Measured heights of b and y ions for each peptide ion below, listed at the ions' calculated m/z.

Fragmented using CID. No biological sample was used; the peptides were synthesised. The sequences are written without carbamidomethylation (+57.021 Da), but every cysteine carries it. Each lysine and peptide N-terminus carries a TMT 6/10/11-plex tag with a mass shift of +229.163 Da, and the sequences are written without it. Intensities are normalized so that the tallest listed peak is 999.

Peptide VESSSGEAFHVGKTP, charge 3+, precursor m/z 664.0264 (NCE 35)
329.24 [20] (b1)
434.27 [100] (y6^2)
458.28 [20] (b2)
507.80 [30] (y7^2)
543.32 [80] (y8^2)
545.31 [30] (b3)
574.38 [50] (y3)
607.84 [70] (y9^2)
630.81 [440] (b10^2)
631.40 [999] (y4)
632.35 [340] (b4)
636.35 [60] (y10^2)
680.34 [250] (b11^2)
708.85 [70] (b12^2)
719.38 [30] (b5)
723.38 [20] (y12^2)
730.47 [300] (y5)
766.90 [30] (y13^2)
776.40 [20] (b6)
831.42 [30] (y14^2)
867.52 [60] (y6)
887.48 [20] (b13^2)
905.44 [100] (b7)
938.00 [20] (b14^2)
976.48 [150] (b8)
1014.59 [20] (y7)
1123.55 [300] (b9)

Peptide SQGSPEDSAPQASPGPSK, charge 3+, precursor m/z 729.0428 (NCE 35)
280.68 [30] (y3^2)
357.72 [340] (y5^2)
376.28 [40] (y1)
401.24 [80] (y6^2)
436.76 [10] (y7^2)
445.26 [20] (b2)
463.31 [40] (y2)
500.78 [50] (y8^2)
549.31 [599] (y9^2)
560.36 [140] (y3)
584.83 [40] (y10^2)
589.31 [100] (b4)
617.38 [140] (y4)
628.35 [40] (y11^2)
685.86 [90] (y12^2)
686.37 [30] (b5)
714.43 [999] (y5)
798.91 [10] (y14^2)
801.47 [210] (y6)
815.41 [40] (b6)
842.42 [20] (y15^2)
872.50 [30] (y7)
930.44 [40] (b7)
1000.56 [10] (y8)
1017.47 [30] (b8)
1088.51 [749] (b9)
1097.62 [90] (y9)
1313.62 [20] (b11)
1384.65 [30] (b12)
1471.69 [140] (b13)

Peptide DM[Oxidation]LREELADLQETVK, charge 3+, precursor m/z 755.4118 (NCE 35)
345.20 [53] (b1)
376.28 [210] (y1)
475.34 [105] (y2)
510.26 [53] (b6^2)
566.80 [105] (b7^2)
576.39 [210] (y3)
602.32 [53] (b8^2)
659.83 [999] (b9^2)
705.43 [315] (y4)
716.37 [158] (b10^2)
780.40 [158] (b11^2)
833.49 [105] (y5)
844.92 [210] (b12^2)
887.00 [53] (y13^2)
895.45 [105] (b13^2)
944.98 [53] (b14^2)
946.58 [526] (y6)
960.52 [105] (y14^2)

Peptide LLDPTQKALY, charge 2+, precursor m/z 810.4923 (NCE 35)
343.25 [110] (b1)
456.34 [100] (b2)
571.37 [999] (b3)
627.89 [130] (b7^2)
663.41 [270] (b8^2)
719.96 [430] (b9^2)
723.46 [40] (y4)
769.47 [10] (b5)
851.52 [20] (y5)
897.52 [20] (b6)
952.57 [10] (y6)
1049.62 [909] (y7)
1164.65 [110] (y8)
1277.73 [90] (y9)

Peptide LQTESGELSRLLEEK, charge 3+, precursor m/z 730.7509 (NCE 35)
343.25 [190] (b1)
376.28 [290] (y1)
471.31 [140] (b2)
505.32 [500] (y2)
508.82 [60] (y6^2)
552.33 [60] (y7^2)
572.36 [90] (b3)
608.88 [749] (y8^2)
634.36 [320] (y3)
665.86 [240] (b10^2)
673.40 [110] (y9^2)
701.40 [390] (b4)
722.40 [50] (b11^2)
745.42 [579] (y11^2)
747.45 [230] (y4)
778.95 [120] (b12^2)
788.44 [100] (b5)
809.95 [140] (y12^2)
843.47 [559] (b13^2)
845.46 [60] (b6)
860.53 [589] (y5)
907.99 [410] (b14^2)
924.50 [509] (y14^2)
974.50 [410] (b7)
1016.63 [999] (y6)
1087.58 [100] (b8)
1174.62 [40] (b9)
1489.84 [10] (y11)

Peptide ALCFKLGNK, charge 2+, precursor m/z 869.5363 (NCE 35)
301.21 [360] (b1)
330.72 [20] (y4^2)
376.28 [350] (y1)
414.29 [380] (b2)
490.32 [160] (y2)
509.34 [120] (y5^2)
539.83 [210] (b5^2)
547.34 [889] (y3)
574.32 [410] (b3)
582.88 [240] (y6^2)
596.37 [130] (b6^2)
624.88 [110] (b7^2)
660.42 [799] (y4)
662.89 [430] (y7^2)
681.90 [579] (b8^2)
719.44 [999] (y8^2)
721.39 [230] (b4)
1017.68 [619] (y5)
1078.65 [989] (b5)
1164.75 [599] (y6)
1191.73 [699] (b6)
1248.75 [220] (b7)
1324.78 [669] (y7)
1362.80 [460] (b8)
1437.87 [410] (y8)

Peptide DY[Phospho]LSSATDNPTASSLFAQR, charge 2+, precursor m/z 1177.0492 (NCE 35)
345.20 [30] (b1)
374.21 [30] (y3)
521.28 [70] (y4)
588.23 [60] (b2)
634.37 [50] (y5)
701.31 [100] (b3)
704.35 [20] (y13^2)
721.40 [100] (y6)
788.34 [40] (b4)
808.43 [190] (y7)
875.37 [20] (b5)
879.47 [120] (y8)
946.41 [50] (b6)
980.52 [40] (y9)
1047.46 [30] (b7)
1077.57 [509] (y10)
1162.49 [440] (b8)
1191.61 [999] (y11)
1276.53 [340] (b9)
1306.64 [100] (y12)
1373.58 [20] (b10)
1407.69 [140] (y13)
1474.63 [10] (b11)
1478.72 [90] (y14)
1545.67 [30] (b12)
1565.76 [80] (y15)
1632.70 [10] (b13)
1652.79 [100] (y16)
1765.87 [30] (y17)
1979.88 [30] (b16)

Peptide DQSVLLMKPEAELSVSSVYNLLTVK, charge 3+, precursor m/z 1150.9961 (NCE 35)
345.20 [70] (b1)
376.28 [300] (y1)
473.26 [80] (b2)
475.34 [180] (y2)
540.34 [20] (y7^2)
560.29 [160] (b3)
576.39 [370] (y3)
659.36 [280] (b4)
687.41 [999] (b8^2)
689.48 [360] (y4)
726.44 [10] (y11^2)
735.94 [20] (b9^2)
772.44 [390] (b5)
800.46 [280] (b10^2)
802.56 [180] (y5)
835.98 [260] (b11^2)
885.52 [500] (b6)
891.02 [20] (y14^2)
900.50 [969] (b12^2)
916.60 [330] (y6)
957.04 [759] (b13^2)
991.06 [40] (y16^2)
1000.56 [739] (b14^2)
1016.56 [310] (b7)
1039.58 [20] (y17^2)
1050.09 [460] (b15^2)
1079.67 [859] (y7)
1093.61 [509] (b16^2)
1137.13 [30] (b17^2)
1178.73 [370] (y8)
1186.66 [270] (b18^2)
1218.21 [150] (y18^2)
1265.77 [270] (y9)
1268.19 [200] (b19^2)
1283.73 [230] (y19^2)
1325.21 [579] (b20^2)
1340.27 [230] (y20^2)
1352.80 [539] (y10)
1373.82 [470] (b8)
1381.76 [699] (b21^2)
1396.82 [220] (y21^2)
1438.30 [539] (b22^2)
1446.35 [30] (y22^2)
1451.87 [140] (y11)
1470.88 [40] (b9)
1488.82 [190] (b23^2)
1489.87 [170] (y23^2)
1538.36 [80] (b24^2)
1538.90 [480] (y12)
1553.90 [140] (y24^2)
1599.92 [40] (b10)
1651.98 [130] (y13)
1670.96 [20] (b11)
1781.03 [40] (y14)
1800.00 [40] (b12)
1852.06 [80] (y15)
1913.08 [40] (b13)
2000.11 [10] (b14)

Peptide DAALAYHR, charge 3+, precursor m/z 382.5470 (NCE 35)
156.59 [40] (y2^2)
175.12 [150] (y1)
238.12 [210] (y3^2)
273.64 [420] (y4^2)
312.18 [370] (y2)
330.18 [300] (y5^2)
345.20 [80] (b1)
365.70 [150] (y6^2)
401.22 [60] (y7^2)
416.23 [130] (b2)
475.24 [799] (y3)
486.26 [160] (b7^2)
487.27 [999] (b3)
546.28 [699] (y4)
600.36 [629] (b4)
659.36 [60] (y5)
671.39 [210] (b5)
834.46 [30] (b6)

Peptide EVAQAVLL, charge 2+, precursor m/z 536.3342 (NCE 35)
245.19 [428] (y2)
728.41 [107] (b5)
827.48 [999] (b6)